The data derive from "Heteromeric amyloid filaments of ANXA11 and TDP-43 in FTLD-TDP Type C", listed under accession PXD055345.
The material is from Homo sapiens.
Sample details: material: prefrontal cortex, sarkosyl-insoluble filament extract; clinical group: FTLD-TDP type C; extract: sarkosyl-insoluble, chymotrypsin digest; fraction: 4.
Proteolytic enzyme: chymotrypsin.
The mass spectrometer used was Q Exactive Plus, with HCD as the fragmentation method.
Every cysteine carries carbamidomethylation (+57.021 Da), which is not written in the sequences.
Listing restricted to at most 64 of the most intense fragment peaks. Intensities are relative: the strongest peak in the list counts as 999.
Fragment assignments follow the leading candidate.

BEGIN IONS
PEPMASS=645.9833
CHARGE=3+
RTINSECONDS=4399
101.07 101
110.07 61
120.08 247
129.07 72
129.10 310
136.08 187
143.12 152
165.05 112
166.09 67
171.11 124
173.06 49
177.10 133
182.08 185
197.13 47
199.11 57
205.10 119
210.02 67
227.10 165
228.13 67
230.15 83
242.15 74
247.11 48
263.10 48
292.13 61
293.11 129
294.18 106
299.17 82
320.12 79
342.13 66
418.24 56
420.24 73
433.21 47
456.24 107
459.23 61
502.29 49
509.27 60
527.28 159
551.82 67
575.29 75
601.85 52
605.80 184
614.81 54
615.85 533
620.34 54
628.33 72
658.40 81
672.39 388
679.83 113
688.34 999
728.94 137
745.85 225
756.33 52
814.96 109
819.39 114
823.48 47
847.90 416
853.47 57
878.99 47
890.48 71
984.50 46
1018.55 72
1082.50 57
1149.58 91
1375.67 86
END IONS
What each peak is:
y_1 +F	166.09
y_2 +K	294.18
y_5 +PTQ	620.34
y_7 +NR	890.48
y_8 +Q	1018.55
y_9 +M	1149.58
y_9^2+	575.29
y_11 +PE	1375.67
y_11^2+	688.34
y_12^2+ +D	745.85
y_13^2+ +F	819.39
y_14^2+ +G	847.90
b_2 +AG	129.07
b_3 +L	242.15
b_4 +G	299.17
y_11-NH3^2+	679.83
a_2	101.07
internal GLG	228.13
internal GFD	320.12
internal DPE	342.13
internal LGFD	433.21
immonium F	120.08
Top candidate: AGLGFDPEMQNRPTQKF, probability 99%
PTMs: none | Molecular formula: C85H130N24O26S | Theoretical neutral mass: 1934.9309 Da | Precursor error: -1.5 ppm | Explained intensity: 41% | Bond coverage: 11 of 16 | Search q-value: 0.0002 | Protein: ATP-binding cassette sub-family F member 1 (ABCF1, Q8NE71) | Species: Homo sapiens | Neutral mass: 1934.928 Da | Residues the ladder does not order: A1-G2, P7-E8, N11-R12, P13-Q15